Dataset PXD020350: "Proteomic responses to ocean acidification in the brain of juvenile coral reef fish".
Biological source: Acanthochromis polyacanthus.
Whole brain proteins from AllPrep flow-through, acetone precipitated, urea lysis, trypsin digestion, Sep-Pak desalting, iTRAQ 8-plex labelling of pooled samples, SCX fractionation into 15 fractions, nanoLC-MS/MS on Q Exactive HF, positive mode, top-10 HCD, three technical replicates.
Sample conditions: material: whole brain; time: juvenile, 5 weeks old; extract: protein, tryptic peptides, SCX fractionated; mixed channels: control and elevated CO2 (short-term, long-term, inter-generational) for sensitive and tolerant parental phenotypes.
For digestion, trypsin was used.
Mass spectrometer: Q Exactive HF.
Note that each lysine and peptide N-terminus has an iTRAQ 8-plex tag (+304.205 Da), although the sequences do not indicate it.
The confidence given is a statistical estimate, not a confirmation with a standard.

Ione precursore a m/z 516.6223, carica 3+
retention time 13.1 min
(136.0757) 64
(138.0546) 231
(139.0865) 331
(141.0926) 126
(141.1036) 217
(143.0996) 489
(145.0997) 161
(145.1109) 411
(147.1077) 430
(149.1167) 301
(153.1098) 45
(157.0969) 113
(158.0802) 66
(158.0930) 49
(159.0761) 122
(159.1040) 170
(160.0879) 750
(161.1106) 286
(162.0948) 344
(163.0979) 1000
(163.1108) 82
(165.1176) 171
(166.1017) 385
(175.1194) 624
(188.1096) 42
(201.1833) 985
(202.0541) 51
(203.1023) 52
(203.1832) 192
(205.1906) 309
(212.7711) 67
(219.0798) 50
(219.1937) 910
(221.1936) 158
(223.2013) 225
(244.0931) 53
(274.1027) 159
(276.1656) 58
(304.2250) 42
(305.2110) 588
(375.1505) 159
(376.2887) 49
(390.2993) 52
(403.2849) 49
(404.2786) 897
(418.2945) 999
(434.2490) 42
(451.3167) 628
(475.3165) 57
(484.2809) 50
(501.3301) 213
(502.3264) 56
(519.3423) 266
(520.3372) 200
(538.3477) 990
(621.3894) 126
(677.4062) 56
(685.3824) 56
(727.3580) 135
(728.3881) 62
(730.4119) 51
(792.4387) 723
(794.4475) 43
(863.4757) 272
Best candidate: ITTGDAM[Oxidation]SK
Confidence in the match: confident, 99%
Runners-up: -
Modified residues: oxidation on M7
Elemental formula: C51[13C]14H114N16[15N]2O22S
Theoretical neutral mass: 1546.8486 Da
Mass error: -2.3 ppm
Intensity explained: 32%
Cleavages seen: 7 of 8
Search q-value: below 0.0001
Organism: Acanthochromis polyacanthus
Residues the ladder does not order: T3-G4
Fragment annotation:
ion	m/z
int(GDA)	244.0931
int(TGD)	274.1027
tag ion	305.2110
int(TTGD)	375.1505
a1	390.2993
b1	418.2945
y1	451.3167
b2-H2O	501.3301
b2	519.3423
y2-H2O	520.3372
y2	538.3477
b4	677.4062
y3	685.3824
b5	792.4387
b6	863.4757